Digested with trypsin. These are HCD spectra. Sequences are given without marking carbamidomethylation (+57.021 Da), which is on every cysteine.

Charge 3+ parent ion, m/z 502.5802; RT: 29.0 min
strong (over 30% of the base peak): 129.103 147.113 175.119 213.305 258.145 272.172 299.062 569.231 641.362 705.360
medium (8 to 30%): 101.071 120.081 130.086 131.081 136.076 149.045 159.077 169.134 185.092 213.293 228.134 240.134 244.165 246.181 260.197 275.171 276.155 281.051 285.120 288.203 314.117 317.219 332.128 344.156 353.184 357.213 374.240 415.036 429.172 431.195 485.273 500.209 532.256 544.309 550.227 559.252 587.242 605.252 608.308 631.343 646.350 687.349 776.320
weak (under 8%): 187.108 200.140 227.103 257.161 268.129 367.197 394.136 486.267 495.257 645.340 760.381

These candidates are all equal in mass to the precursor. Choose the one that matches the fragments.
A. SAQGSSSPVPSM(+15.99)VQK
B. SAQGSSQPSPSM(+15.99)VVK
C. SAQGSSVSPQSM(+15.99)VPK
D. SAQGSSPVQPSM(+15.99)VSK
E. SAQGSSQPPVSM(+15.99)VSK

A (SAQGSSSPVPSM(+15.99)VQK). Counting the matched b and y ions gives 9 for A, 5 for B, 7 for C, 4 for D and 4 for E.

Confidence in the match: secure, 99%
Peak assignments:
101.07	immonium Q
129.10	y1-H2O
130.09	y1-NH3
131.08	a2
147.11	y1
159.08	b2
257.16	y2-H2O
258.15	y2-NH3
275.17	y2
314.12	int(PSM(+15.99)-H2O)
332.13	int(PSM(+15.99))
344.16	b4
353.18	y6++
357.21	y3-NH3
374.24	y3
431.20	int(VPSM(+15.99))
500.21	b6-H2O
544.31	y5-CH4SO
559.25	int(PSM(+15.99)VQ)
587.24	b7-H2O
605.25	b7
608.31	y5
641.36	y6-CH4SO
687.35	y6-H2O
705.36	y6